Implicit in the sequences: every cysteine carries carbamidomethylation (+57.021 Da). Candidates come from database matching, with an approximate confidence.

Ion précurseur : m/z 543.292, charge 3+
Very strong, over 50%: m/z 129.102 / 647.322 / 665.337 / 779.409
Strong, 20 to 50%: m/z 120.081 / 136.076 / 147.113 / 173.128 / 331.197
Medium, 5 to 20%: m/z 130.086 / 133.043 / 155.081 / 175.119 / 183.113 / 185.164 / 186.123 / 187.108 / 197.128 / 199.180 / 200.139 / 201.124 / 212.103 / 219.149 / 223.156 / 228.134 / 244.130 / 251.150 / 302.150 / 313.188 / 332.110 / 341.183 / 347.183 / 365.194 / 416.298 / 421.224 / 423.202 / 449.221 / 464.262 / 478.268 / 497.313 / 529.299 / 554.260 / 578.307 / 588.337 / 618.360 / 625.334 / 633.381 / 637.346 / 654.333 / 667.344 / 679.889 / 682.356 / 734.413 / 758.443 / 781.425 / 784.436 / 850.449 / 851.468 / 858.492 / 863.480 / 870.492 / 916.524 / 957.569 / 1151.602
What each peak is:
147.113: y_1
331.197: y_3
478.268: y_4
625.334: y_5
682.356: y_6
779.409: y_7
850.449: y_8
251.150: b_2
365.194: b_3
464.262: b_4
578.307: b_5
665.337: b_6
129.102: y_1-H2O
130.086: y_1-NH3
313.188: y_3-H2O
347.183: b_3-H2O
647.322: b_6-H2O
223.156: a_2
637.346: a_6
155.081: PG internal
173.128: SI-CO internal
183.113: SI-H2O internal
200.139: IN-CO internal
201.124: SI internal
228.134: IN internal
302.150: PGF internal
449.221: PGFF internal
120.081: F immonium
Sequences that fit:
* HINVNSIAPGFFPSK 99%
Elemental formula: C76H114N20O20; Calculated monoisotopic mass: 1626.8518 Da; Matched intensity: 67%; Cleavages seen: 12 of 14; From protein: Uncharacterized protein (CAALFM_C104460CA, Q59RC4); Position in protein: 192-206; Protein's organism: Candida albicans; Neutral mass: 1626.854 Da

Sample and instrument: The sample derives from Candida albicans. Sample conditions: strain: T0; genotype: wild type; material: cells; medium: YPD; time: exponential phase (OD 1.0-1.5). The enzyme used for digestion was trypsin. Source instrument: Q Exactive.